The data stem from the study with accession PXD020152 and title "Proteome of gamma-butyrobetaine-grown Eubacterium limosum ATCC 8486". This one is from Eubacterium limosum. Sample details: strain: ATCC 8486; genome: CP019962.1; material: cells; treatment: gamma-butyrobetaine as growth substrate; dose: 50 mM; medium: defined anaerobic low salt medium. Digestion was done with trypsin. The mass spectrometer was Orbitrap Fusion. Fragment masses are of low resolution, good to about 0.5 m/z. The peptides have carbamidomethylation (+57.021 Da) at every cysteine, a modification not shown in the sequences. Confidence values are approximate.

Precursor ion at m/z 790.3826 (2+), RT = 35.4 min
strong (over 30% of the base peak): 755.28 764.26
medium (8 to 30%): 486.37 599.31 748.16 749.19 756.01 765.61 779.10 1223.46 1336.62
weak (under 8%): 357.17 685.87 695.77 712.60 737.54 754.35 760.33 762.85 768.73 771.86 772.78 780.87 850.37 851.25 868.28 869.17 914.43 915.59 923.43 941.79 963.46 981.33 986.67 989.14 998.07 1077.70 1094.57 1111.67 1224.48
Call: EDEEYMAILEIPK
How sure: confident
Modifications: none | Molecular formula: C70H110N14O25S | Theoretical neutral mass: 1578.7487 Da | Mass error: +1.2 ppm | Share of listed intensity explained: 28% | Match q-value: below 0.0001 | Neutral mass: 1578.751 Da | Order not shown by the fragments: E1-E4, M6-A7, P12-K13
Fragment assignments: y3 at 357.17, y4 at 486.37, y5 at 599.31, y6 at 712.60, y7-H2O at 765.61, b6-H2O at 779.10, b7-H2O at 850.37, b7 at 868.28, y8 at 914.43, b8-H2O at 963.46, b8 at 981.33, y9 at 1077.70, b9 at 1094.57, b10 at 1223.46, b10 isotope at 1224.48, b11 at 1336.62